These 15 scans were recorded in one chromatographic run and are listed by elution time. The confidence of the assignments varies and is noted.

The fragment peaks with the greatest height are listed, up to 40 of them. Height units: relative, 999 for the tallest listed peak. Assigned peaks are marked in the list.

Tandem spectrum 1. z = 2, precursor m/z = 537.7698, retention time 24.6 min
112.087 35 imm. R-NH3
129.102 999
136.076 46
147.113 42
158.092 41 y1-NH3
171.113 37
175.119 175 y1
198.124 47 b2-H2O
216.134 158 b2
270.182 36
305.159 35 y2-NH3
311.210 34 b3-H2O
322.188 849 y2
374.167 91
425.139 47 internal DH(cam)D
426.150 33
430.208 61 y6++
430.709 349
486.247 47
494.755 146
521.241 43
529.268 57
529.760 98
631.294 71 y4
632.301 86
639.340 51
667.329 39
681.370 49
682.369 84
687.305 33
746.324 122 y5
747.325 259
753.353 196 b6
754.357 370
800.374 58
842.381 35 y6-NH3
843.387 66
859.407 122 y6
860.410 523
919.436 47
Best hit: SKLDH(cam)DFR, 0.65 or SKLDHD(cam)FR, 0.10
Same sequence; the site is what is uncertain.

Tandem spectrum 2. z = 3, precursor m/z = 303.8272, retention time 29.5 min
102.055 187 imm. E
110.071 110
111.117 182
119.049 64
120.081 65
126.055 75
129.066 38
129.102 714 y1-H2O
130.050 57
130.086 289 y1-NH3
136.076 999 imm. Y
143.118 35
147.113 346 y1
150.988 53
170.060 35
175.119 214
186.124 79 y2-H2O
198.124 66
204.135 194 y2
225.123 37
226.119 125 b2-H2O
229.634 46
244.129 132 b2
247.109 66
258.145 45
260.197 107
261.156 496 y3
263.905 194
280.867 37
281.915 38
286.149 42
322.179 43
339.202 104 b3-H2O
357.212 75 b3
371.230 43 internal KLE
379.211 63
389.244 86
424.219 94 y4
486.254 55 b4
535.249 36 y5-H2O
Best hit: N(deam)KLEYGGK, 0.99
Molecular formula: C40H64N10O14

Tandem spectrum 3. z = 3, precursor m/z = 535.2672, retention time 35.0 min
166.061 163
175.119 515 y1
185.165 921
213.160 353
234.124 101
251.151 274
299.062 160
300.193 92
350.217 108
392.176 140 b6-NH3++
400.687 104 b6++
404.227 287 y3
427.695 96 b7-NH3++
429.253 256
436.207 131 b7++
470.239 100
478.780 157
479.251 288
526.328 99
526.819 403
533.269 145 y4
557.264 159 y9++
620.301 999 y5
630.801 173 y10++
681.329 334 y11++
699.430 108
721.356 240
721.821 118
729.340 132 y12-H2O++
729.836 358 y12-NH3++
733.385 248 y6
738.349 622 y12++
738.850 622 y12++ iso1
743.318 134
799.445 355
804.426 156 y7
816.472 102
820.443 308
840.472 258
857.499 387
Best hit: KNTFH(cam)DAISETQR, 0.65 or KNTFHD(cam)AISETQR, 0.10
Same sequence; the site is what is uncertain.

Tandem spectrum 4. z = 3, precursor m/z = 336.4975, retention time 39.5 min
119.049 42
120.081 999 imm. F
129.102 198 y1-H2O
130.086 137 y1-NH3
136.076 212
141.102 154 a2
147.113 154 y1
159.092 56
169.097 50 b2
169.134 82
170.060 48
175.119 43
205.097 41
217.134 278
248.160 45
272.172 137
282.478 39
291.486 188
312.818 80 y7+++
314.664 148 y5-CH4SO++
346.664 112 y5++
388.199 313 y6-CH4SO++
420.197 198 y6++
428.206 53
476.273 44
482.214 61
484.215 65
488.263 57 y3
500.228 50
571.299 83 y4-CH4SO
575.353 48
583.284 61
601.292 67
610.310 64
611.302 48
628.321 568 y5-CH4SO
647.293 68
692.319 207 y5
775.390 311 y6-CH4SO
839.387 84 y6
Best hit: APFGM(ox)H(cam)FK, 0.70

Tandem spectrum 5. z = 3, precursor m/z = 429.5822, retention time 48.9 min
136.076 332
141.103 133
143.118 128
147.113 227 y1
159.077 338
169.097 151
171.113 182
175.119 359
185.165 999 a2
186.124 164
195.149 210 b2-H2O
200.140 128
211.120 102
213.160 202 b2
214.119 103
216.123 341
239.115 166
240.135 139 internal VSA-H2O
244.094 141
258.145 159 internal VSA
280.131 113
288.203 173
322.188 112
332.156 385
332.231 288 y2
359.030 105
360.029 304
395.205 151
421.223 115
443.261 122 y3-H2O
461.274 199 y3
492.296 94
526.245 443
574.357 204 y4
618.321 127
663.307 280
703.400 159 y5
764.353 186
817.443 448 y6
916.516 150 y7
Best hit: LVSAVNEIEK(cam)K, 0.85
Molecular formula: C56H99N15O19

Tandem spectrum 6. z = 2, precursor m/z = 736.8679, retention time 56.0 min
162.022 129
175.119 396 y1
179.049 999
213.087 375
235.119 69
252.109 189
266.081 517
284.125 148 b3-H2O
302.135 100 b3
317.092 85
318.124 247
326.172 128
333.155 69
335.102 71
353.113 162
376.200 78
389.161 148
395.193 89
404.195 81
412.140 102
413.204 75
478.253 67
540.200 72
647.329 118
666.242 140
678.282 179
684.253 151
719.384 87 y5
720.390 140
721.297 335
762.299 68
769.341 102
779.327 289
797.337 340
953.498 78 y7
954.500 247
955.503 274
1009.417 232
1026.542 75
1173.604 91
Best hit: DSVFAPHPK(cam)FDR, 0.35

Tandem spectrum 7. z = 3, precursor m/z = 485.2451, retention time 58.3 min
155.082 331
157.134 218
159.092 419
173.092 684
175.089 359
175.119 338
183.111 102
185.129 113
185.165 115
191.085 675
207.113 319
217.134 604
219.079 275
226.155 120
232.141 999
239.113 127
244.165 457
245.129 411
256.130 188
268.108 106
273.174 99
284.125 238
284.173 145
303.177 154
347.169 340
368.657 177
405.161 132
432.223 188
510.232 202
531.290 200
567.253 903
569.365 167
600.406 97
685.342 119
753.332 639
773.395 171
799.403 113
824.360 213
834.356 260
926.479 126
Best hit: none found

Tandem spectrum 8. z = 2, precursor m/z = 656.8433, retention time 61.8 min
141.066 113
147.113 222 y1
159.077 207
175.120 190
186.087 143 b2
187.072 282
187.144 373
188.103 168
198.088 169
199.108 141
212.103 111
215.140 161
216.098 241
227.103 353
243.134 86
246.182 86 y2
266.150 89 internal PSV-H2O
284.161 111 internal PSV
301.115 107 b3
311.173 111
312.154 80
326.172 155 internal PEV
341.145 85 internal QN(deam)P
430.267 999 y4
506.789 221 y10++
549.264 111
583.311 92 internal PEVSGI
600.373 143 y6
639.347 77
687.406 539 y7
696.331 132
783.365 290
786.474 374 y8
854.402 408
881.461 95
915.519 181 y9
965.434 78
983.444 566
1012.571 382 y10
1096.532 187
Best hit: GQN(deam)PEVSGIPSVK, 0.60 or GQ(deam)NPEVSGIPSVK, 0.40
Same sequence; the site is what is uncertain.

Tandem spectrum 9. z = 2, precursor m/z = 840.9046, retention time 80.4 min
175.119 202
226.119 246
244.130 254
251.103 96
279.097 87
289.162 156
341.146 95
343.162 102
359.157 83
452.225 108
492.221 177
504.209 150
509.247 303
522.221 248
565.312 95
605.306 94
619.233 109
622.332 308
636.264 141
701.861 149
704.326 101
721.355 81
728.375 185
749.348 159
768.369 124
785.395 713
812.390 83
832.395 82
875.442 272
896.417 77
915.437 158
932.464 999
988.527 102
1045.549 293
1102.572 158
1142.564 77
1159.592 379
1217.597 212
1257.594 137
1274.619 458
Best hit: unassigned

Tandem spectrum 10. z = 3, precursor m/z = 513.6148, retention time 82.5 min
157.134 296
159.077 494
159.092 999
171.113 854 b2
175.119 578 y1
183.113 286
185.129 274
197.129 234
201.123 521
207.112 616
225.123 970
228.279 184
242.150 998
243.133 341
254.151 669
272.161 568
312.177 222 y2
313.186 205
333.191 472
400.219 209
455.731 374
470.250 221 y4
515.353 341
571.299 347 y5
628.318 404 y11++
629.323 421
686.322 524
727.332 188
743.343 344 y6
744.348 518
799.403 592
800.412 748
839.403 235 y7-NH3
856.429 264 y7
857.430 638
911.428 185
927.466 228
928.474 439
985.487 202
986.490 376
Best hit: GLISALQLD(cam)TSAHR, 0.25 or (cam)-GLISALQLDTSAHR, 0.20
Same sequence; the site is what is uncertain.

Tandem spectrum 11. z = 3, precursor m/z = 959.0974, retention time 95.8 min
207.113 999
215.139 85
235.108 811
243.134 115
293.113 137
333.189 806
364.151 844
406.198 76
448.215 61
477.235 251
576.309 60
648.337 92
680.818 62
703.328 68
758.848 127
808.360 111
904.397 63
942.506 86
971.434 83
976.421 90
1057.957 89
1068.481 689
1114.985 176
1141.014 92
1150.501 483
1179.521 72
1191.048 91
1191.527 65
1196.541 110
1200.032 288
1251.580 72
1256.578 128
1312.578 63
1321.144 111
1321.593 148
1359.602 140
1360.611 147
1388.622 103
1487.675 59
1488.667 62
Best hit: not identified

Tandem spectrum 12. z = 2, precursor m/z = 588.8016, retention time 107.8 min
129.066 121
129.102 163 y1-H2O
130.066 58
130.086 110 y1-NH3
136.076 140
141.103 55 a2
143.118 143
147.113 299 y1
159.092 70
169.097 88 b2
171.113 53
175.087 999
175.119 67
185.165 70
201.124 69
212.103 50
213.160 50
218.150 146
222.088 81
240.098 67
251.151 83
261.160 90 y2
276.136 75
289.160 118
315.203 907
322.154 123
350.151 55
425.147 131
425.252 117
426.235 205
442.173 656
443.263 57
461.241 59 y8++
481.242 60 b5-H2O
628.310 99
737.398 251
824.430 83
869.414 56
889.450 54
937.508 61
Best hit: PASSRTNTTNK, 0.50 or (ac)-VFEIEIDGGR, 0.10
Another sequence also explains some of the peaks.

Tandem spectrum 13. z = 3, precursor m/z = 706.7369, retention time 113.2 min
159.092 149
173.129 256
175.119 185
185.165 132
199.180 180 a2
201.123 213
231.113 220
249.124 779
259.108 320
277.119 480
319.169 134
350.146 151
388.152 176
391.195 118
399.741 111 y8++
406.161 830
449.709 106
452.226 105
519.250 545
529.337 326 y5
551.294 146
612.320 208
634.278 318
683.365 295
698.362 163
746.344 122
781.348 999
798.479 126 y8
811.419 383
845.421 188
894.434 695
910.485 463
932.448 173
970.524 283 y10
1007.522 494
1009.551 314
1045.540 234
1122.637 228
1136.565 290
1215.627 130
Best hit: ILNYLGYVLVN(deam)GPATPLATK, 0.30

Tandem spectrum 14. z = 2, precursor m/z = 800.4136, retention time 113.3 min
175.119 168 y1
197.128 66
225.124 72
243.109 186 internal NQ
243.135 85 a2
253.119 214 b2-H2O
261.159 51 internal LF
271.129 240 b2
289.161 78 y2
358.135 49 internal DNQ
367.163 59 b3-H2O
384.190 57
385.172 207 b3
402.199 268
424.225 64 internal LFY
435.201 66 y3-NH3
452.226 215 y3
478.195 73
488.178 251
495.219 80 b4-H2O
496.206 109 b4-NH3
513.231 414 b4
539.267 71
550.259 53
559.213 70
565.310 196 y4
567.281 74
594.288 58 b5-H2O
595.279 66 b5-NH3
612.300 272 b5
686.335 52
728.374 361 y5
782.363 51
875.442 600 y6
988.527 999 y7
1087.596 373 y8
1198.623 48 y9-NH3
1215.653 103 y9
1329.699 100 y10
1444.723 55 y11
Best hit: (ac)-LDNQVLFYIYNR, 0.70

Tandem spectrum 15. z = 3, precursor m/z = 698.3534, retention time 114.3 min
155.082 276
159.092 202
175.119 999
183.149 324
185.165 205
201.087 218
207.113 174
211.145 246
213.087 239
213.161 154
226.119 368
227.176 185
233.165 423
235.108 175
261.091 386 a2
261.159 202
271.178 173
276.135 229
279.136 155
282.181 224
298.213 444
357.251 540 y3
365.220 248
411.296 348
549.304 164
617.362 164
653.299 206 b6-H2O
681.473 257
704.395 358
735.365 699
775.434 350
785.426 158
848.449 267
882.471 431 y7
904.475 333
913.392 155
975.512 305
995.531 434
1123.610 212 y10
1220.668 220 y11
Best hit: (ac)-DMPIATMAPGALSFYQPLK, 0.35

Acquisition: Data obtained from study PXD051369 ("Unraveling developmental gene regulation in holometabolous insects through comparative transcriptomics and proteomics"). The specimen is from Bombyx mori. Conditions of this sample: material: whole animal; time: egg, freshly laid (white); stage: egg. Digestion of the proteins employed trypsin. Peptides were fragmented with HCD and the spectra were recorded on Orbitrap Exploris 480.